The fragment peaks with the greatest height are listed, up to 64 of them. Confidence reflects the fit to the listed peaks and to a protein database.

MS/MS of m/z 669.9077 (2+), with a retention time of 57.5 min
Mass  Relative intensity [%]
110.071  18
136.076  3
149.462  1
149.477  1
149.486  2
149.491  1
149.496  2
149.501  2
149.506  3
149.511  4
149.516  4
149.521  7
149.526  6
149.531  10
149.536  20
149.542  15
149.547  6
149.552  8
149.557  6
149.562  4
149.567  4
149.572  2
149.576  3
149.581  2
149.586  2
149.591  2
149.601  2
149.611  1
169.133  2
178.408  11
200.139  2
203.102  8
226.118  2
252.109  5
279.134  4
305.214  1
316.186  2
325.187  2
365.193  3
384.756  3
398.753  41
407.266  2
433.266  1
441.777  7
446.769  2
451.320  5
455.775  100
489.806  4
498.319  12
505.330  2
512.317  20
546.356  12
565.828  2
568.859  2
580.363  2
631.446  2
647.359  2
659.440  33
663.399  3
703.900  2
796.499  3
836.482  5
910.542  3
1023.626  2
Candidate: [TMTpro]-AGLLHNILPS
Est. probability: 0.99
Close rivals: none found
Formula: C55[13C]7H104N14[15N]2O16; Matched intensity: 56%; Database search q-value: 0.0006; Protein match: DNA-dependent protein kinase catalytic subunit (PRKDC, P78527); Protein's organism: Homo sapiens; Measured neutral mass: 1337.801 Da; Residues the ladder does not order: A1-L3, P9-S10
Fragment ions: immonium H = 110.071, y2+ = 203.102, internal HN = 252.109, whole tag = 305.214, y3+ = 316.186, internal LHN = 365.193, b5++ = 398.753, b6-H2O++ = 446.769, b6++ = 455.775, b7++ = 512.317, b3+ = 546.356, b8++ = 568.859, a4+ = 631.446, b4+ = 659.440, b5+ = 796.499, b6+ = 910.542, b7+ = 1023.626

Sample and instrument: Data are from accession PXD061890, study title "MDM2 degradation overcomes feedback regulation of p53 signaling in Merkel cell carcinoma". The sample was taken from Homo sapiens. Proteolysis: trypsin. Precursors were fragmented using HCD; instrument: Orbitrap Fusion Lumos.